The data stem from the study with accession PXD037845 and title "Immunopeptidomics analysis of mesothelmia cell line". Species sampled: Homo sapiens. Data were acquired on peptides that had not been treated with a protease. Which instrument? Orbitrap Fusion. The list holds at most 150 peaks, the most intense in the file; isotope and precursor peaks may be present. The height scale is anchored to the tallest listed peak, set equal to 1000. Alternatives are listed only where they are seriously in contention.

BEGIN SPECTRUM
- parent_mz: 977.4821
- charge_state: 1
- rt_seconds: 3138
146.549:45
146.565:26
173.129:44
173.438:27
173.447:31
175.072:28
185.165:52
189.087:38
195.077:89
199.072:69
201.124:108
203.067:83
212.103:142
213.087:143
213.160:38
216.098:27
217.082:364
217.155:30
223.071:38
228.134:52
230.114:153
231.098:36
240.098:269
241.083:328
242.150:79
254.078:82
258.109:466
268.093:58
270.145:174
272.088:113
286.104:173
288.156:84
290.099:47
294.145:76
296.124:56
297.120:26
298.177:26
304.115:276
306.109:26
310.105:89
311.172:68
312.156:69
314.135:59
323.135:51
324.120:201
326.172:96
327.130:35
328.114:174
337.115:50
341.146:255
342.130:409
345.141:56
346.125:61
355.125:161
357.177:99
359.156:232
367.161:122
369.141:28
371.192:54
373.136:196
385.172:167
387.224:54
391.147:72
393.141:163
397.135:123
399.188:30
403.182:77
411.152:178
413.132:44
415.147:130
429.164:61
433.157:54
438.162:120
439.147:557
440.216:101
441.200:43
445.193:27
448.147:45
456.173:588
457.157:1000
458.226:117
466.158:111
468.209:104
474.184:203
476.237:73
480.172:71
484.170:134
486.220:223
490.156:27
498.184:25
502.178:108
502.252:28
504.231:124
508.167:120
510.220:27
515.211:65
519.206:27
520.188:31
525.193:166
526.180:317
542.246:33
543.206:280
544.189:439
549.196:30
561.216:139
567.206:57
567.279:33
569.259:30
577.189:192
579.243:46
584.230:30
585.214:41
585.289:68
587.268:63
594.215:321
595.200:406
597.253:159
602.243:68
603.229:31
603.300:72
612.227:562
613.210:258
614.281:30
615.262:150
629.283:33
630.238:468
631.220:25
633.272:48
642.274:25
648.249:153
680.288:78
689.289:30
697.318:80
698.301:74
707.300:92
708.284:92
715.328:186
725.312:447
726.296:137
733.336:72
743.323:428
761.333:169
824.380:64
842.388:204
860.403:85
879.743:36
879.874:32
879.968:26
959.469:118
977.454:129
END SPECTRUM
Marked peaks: 217.16 y2+ +VV; 258.11 b2+ +QE; 359.16 b3+ +T; 474.18 b4+ +D; 561.22 b5+ +S; 648.25 b6+ +S; 761.33 b7+ +L; 860.40 b8+ +V; 456.17 b4-H2O+; 457.16 b4-NH3+; 543.21 b5-H2O+; 544.19 b5-NH3+; 630.24 b6-H2O+; 631.22 b6-NH3+; 743.32 b7-H2O+; 842.39 b8-H2O+; 230.11 a2+; 733.34 a7+; 959.47 prec-H2O+; 270.15 int(SSL-H2O); 272.09 int(DSS-H2O); 286.10 int(TDS-H2O); 288.16 int(SSL); 290.10 int(DSS); 304.12 int(TDS); 328.11 int(ETD-H2O); 346.13 int(ETD); 387.22 int(SSLV); 391.15 int(TDSS); 403.18 int(DSSL); 433.16 int(ETDS)
Likeliest peptide: QETDSSLVV 99%
Theoretical neutral mass: 976.4713 Da
Mass error: +3.6 ppm
Protein: Box C/D snoRNA protein 1 (ZNHIT6, Q9NWK9)
Residues the ladder does not order: Q1-E2